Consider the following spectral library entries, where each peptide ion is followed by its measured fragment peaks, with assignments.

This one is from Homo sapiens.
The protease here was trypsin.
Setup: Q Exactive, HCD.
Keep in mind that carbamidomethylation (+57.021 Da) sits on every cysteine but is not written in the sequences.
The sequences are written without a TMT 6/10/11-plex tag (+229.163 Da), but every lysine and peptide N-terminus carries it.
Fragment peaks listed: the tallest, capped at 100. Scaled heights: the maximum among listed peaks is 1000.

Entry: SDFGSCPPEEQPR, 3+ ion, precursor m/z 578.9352
[1258.089,22]
[911.471,20]
[883.381,109] = b6
[865.371,30] = b6-H2O
[855.386,313] = a6
[852.421,861] = y7
[852.338,23]
[848.445,25]
[837.378,55]
[835.396,60] = y7-NH3
[792.376,135]
[774.365,29]
[755.368,1000] = y6
[747.384,19]
[740.378,60]
[738.343,72] = y6-NH3
[737.356,20] = y6-H2O
[729.373,69]
[723.351,364] = b5
[722.365,28]
[717.378,26]
[705.341,448] = b5-H2O
[695.356,314] = a5
[680.270,180]
[675.383,23]
[671.262,25]
[661.408,73]
[660.351,31]
[658.316,262] = y5
[640.305,57] = y5-H2O
[636.319,577] = b4
[604.335,25]
[581.257,142] = PPEEQ internal
[551.301,123] = a3
[546.272,22]
[529.273,329] = y4
[516.297,61]
[511.265,27] = y4-H2O
[488.303,53]
[484.204,131] = PEEQ internal
[475.003,60]
[470.226,26]
[469.334,27]
[466.298,61]
[453.847,109]
[453.197,98] = PPEE internal
[447.844,71]
[432.229,995] = b2
[431.227,28]
[426.714,326] = y7++
[418.996,60]
[414.218,19] = b2-H2O
[400.229,168] = y3
[398.259,21]
[387.165,20]
[381.829,22]
[381.164,27]
[378.188,381] = y6++
[376.276,97]
[373.173,28]
[369.183,21] = y6-H2O++
[361.687,87]
[360.244,21]
[359.028,81]
[356.145,109] = PEE internal
[353.174,24]
[329.239,71]
[324.155,71] = PPE internal
[318.664,26]
[317.202,88] = b1
[310.114,27]
[299.062,19]
[290.152,19]
[289.207,31] = a1
[272.171,155] = y2
[256.129,21]
[255.145,193] = y2-NH3
[248.180,177]
[247.129,68]
[230.170,495] = intact tag
[230.159,24]
[229.118,26]
[227.103,130] = PE internal
[199.108,83] = PE-CO internal
[195.113,54] = PP internal
[188.160,52]
[184.097,72]
[183.113,21]
[176.160,20]
[175.119,121] = y1
[173.150,22]
[167.055,160]
[166.086,24]
[158.092,21] = y1-NH3
[149.045,63]
[148.061,70]
[144.077,26]
[136.076,30]
[133.043,338] = Imm-C(cam)
[120.081,340] = Imm-F
Confidence in the match: very high, 99%

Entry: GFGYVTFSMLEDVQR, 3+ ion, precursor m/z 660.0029
[1914.517,21]
[1864.893,17]
[1225.590,43] = y10
[1182.570,19]
[1124.541,96] = y9
[1088.557,64] = b8
[1070.549,107] = b8-H2O
[977.472,325] = y8
[890.435,152] = y7
[854.461,269] = b6
[836.451,291] = b6-H2O
[826.466,27] = a6
[824.446,24]
[810.437,57]
[780.439,106]
[759.399,354] = y6
[753.413,495] = b5
[739.493,62]
[725.419,133] = a5
[703.410,18]
[690.380,48]
[654.345,1000] = b4
[653.343,56]
[646.315,321] = y5
[640.424,106]
[628.304,27] = y5-H2O
[626.350,468] = a4
[599.335,59]
[560.249,26]
[517.273,217] = y4
[512.304,17]
[506.773,17]
[501.184,26]
[491.281,473] = b3
[489.358,21]
[489.199,17] = MLED internal
[478.266,54]
[473.329,27]
[473.189,20]
[463.311,90]
[447.313,29]
[434.260,108] = b2
[433.244,89]
[430.285,25]
[427.733,79]
[418.729,143]
[406.265,47] = a2
[402.246,409] = y3
[388.099,51]
[385.219,49] = y3-NH3
[376.276,180]
[365.239,27]
[358.161,114] = LED internal
[343.254,74]
[336.155,24] = TFS internal
[332.110,22]
[318.145,108] = TFS-H2O internal
[303.178,85] = y2
[298.140,21]
[287.192,76] = b1
[286.151,115] = y2-NH3
[280.166,28]
[273.071,17]
[269.125,47]
[268.166,164]
[268.141,21]
[249.123,59] = TF internal
[248.181,63]
[245.131,18] = ML internal
[245.077,28] = ED internal
[243.134,48] = LE internal
[240.171,50]
[235.107,21] = FS internal
[231.061,50]
[230.170,311] = intact tag
[228.134,48] = VQ internal
[227.066,19] = ED-H2O internal
[226.118,24]
[221.129,145] = TF-CO internal
[219.080,53] = SM internal
[217.137,47] = ML-CO internal
[217.097,45] = FS-H2O internal
[215.139,55] = LE-CO internal
[215.102,20] = DV internal
[207.113,19] = FS-CO internal
[201.124,71] = VT internal
[199.181,27]
[199.072,18]
[191.085,29] = SM-CO internal
[187.108,52] = DV-CO internal
[185.128,17]
[183.113,73] = VT-H2O internal
[175.119,273] = y1
[159.092,18]
[158.092,50] = y1-NH3
[155.082,133]
[143.081,49]
[136.076,161] = Imm-Y
[120.081,553] = Imm-F
[120.077,17]
Confidence in the match: very high, 99%

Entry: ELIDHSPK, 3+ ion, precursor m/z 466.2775
[761.379,50]
[700.409,942] = b4
[687.417,47]
[646.349,76]
[628.424,34]
[615.362,96]
[614.363,48]
[609.375,19]
[602.408,34]
[598.375,20]
[585.382,163] = b3
[574.332,122]
[569.364,73]
[568.695,55]
[568.359,41]
[560.362,133] = y3
[559.320,31]
[557.387,30] = a3
[557.307,43]
[556.320,20]
[543.326,33]
[530.835,46]
[530.335,41]
[530.276,18]
[511.346,29]
[490.320,19]
[483.313,19]
[481.807,35]
[480.313,70]
[475.344,65]
[473.329,827] = y2
[472.297,275] = b2
[460.275,99] = prec-H2O+++
[454.271,77]
[453.748,35] = b6-H2O++
[452.317,19]
[448.754,32]
[446.272,82]
[444.304,58] = a2
[439.750,70]
[430.745,53]
[419.289,359]
[419.238,133] = b5++
[418.788,40]
[412.709,19]
[412.277,70]
[410.231,29] = b5-H2O++
[405.291,137]
[405.241,82]
[403.230,51]
[396.235,91]
[386.773,24]
[386.748,525]
[386.260,50]
[381.176,48]
[377.743,21]
[376.276,488] = y1
[375.273,33]
[367.229,41]
[366.197,32]
[361.027,18]
[359.213,240] = b1
[355.195,19]
[345.224,36]
[343.254,188]
[340.208,57] = y4-H2O++
[331.218,49] = a1
[329.239,51]
[325.139,58]
[319.209,18]
[315.260,58]
[313.243,45]
[301.245,61]
[297.144,42]
[288.203,333]
[284.124,33]
[279.862,51]
[279.134,18]
[271.176,38]
[253.093,37]
[248.181,173]
[245.124,43]
[245.077,56]
[240.660,65]
[237.168,100] = y2++
[236.066,43]
[230.170,1000] = intact tag
[226.663,115]
[225.099,82]
[207.088,18]
[201.124,20]
[188.160,55]
[186.153,19]
[176.160,43]
[175.119,313]
[173.150,33]
[158.092,86]
[157.098,19]
[156.113,19]
[136.076,36]
Confidence in the match: very high, 99%

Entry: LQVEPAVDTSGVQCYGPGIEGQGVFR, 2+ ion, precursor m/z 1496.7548
[2864.357,166]
[2839.374,48]
[2295.090,277] = y22 M+1
[2294.079,176] = y22
[2026.898,39]
[1911.891,180] = y18
[1811.831,40]
[1723.807,41] = y16
[1439.682,45] = y13
[1280.643,36] = y12 M+1
[1279.648,31] = y12
[1162.847,30]
[1116.580,126] = y11
[1081.609,141] = b8
[1059.561,159] = y10
[1049.810,28]
[966.585,92] = b7
[927.581,29]
[867.511,130] = b6
[860.909,28]
[839.517,47] = a6
[738.109,28]
[727.454,29]
[709.007,27]
[699.424,771] = b4
[671.429,209] = a4
[663.357,152] = y6
[597.219,29]
[570.381,434] = b3
[569.399,28]
[542.386,220] = a3
[478.277,40] = y4
[471.313,1000] = b2
[443.319,148] = a2
[411.494,24]
[360.280,34]
[343.255,440] = b1
[315.259,229] = a1
[315.243,26]
[256.798,22]
[255.005,21]
[230.170,497] = intact tag
[228.147,20]
[227.212,24]
[222.558,22]
[196.771,22]
[177.185,18]
[175.119,49] = y1
[169.097,27] = PA internal
[155.082,26] = GP internal
[120.990,15]
[120.081,18] = Imm-F
Confidence in the match: very high, 99%